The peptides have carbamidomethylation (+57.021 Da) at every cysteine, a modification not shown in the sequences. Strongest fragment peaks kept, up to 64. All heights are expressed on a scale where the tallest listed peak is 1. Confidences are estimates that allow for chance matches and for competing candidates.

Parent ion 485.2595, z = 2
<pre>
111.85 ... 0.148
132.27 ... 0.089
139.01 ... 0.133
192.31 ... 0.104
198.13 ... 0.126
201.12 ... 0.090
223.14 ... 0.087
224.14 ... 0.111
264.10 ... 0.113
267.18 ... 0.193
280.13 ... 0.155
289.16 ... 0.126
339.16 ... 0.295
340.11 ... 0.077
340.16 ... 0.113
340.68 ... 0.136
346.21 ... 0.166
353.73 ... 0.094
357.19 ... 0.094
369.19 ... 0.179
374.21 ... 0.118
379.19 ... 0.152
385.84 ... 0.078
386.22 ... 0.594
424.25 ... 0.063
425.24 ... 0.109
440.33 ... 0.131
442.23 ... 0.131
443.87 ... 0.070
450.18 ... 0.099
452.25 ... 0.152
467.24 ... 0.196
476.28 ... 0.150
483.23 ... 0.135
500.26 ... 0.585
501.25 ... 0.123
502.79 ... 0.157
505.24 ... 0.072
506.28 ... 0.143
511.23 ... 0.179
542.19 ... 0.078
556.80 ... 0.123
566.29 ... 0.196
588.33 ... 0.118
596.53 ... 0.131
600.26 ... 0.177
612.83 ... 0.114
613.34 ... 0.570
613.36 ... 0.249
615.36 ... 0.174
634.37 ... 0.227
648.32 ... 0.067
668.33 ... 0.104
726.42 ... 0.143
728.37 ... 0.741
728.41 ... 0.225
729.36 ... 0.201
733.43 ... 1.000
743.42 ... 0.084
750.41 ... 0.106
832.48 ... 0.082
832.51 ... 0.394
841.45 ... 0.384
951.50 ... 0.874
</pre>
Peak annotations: 289.16 [y2] | 386.22 [y3] | 500.26 [y4] | 613.34 [y5] | 728.37 [y6] | 841.45 [y7] | 369.19 [y3-NH3] | 483.23 [y4-NH3] | 224.14 [b2-H2O] | 339.16 [b3-H2O] | 452.25 [b4-H2O] | 566.29 [b5-H2O]
Putative IDs:
1) QLDLNPNR (near certain)
Mods: none | Molecular formula: C40H68N14O14 | Calculated monoisotopic mass: 968.5039 Da | Precursor mass error: +0.5 ppm | Explained intensity: 32% | Bond coverage: 6 of 7 | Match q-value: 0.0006 | Neutral mass: 968.504 Da

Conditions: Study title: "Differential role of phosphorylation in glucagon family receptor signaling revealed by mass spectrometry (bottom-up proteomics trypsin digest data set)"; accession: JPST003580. This sample is of Homo sapiens origin. The sample: strain: FreeStyle 293-F; material: cells; treatment: biotinylated GCGR agonist; dose: 1 µM; time: 10 min. The peptides come from proteins digested with trypsin.